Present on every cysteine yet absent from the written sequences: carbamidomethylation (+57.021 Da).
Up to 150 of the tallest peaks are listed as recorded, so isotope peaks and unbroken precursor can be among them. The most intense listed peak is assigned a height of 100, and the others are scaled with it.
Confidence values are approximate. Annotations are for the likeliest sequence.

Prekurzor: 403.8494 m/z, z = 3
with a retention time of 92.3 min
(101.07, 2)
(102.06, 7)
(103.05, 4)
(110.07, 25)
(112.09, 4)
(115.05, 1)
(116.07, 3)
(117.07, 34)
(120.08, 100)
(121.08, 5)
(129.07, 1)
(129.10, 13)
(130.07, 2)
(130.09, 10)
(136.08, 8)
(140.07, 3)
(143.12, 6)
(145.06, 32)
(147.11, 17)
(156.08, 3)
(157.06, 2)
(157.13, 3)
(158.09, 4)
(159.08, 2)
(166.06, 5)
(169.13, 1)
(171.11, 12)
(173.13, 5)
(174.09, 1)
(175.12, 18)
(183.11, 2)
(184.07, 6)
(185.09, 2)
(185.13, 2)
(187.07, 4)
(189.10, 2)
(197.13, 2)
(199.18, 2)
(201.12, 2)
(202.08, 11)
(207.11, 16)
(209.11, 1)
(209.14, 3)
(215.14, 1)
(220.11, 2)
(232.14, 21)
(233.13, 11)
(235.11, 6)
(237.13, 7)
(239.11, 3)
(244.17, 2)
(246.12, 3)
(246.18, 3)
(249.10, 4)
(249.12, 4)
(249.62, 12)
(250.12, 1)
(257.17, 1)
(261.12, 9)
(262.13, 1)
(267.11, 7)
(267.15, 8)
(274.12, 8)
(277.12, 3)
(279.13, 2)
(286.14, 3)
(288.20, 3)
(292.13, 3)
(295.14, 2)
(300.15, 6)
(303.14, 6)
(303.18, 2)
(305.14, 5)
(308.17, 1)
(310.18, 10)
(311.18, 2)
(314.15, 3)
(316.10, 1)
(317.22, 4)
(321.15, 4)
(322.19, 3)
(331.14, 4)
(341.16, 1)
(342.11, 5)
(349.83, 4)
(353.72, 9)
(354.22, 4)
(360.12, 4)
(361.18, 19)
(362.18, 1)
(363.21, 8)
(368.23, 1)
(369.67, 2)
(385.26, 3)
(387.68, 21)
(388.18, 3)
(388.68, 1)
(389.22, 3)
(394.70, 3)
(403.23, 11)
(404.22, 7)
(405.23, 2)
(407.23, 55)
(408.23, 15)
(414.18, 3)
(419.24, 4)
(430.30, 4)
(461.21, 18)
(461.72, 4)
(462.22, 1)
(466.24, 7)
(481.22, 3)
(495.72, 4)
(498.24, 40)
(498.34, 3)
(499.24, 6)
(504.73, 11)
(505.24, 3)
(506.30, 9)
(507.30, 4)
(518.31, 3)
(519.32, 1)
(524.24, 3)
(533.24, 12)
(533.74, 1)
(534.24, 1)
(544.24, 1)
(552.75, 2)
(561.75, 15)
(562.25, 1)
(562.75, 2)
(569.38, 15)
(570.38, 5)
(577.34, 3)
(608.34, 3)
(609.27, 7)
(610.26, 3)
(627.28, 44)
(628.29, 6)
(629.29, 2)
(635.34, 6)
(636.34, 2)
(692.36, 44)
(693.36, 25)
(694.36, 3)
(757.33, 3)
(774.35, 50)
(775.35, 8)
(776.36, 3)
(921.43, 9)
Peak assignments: [(175.12, "y1 +R"), (232.14, "y2 +G"), (361.18, "y3 +E"), (498.24, "y4 +H"), (249.62, "y4++"), (627.28, "y5 +E"), (314.15, "y5++"), (774.35, "y6 +F"), (387.68, "y6++"), (921.43, "y7 +F"), (461.21, "y7++"), (504.73, "y8++ +S"), (533.24, "y9++ +G"), (561.75, "y10++ +G"), (145.06, "b2 +SG"), (202.08, "b3 +G"), (158.09, "y1-NH3"), (481.22, "y4-NH3"), (609.27, "y5-H2O"), (610.26, "y5-NH3"), (305.14, "y5-H2O++"), (757.33, "y6-NH3"), (495.72, "y8-H2O++"), (524.24, "y9-H2O++"), (552.75, "y10-H2O++"), (184.07, "b3-H2O"), (117.07, "a2"), (174.09, "a3"), (115.05, "GG internal"), (159.08, "EG-CO internal"), (187.07, "EG internal"), (207.11, "SF-CO internal"), (235.11, "SF internal"), (239.11, "EH-CO internal"), (249.10, "EH-H2O internal"), (249.12, "FE-CO internal"), (267.11, "EH internal"), (267.15, "FF-CO internal"), (274.12, "GSF-H2O internal"), (277.12, "FE internal"), (292.13, "GSF internal"), (295.14, "FF internal"), (414.18, "FEH internal"), (102.06, "Imm-E"), (110.07, "Imm-H"), (112.09, "Imm-R-NH3"), (120.08, "Imm-F"), (121.08, "Imm-F 13C"), (250.12, "y4++ 13C"), (362.18, "y3 13C"), (388.18, "y6++ 13C"), (388.68, "y6++ 13C2"), (461.72, "y7++ 13C"), (462.22, "y7++ 13C2"), (499.24, "y4 13C"), (505.24, "y8++ 13C"), (533.74, "y9++ 13C"), (534.24, "y9++ 13C2"), (562.25, "y10++ 13C"), (628.29, "y5 13C"), (629.29, "y5 13C2"), (775.35, "y6 13C"), (776.36, "y6 13C2")]
Top hit: SGGSFFEHEGR
Conf.: 99%
Lower-ranked matches: none close
Mods: none
Monoisotopic mass: 1208.5210 Da
Precursor error: +4.4 ppm
Intensity explained: 58%
Observed mass: 1208.526 Da
Order not shown by the fragments: none

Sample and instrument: The sample material stems from Homo sapiens. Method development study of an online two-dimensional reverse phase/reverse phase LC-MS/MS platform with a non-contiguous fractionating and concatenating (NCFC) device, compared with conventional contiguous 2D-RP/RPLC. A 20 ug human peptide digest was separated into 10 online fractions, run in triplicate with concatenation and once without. The sample: fraction: 10. Fragmented using HCD.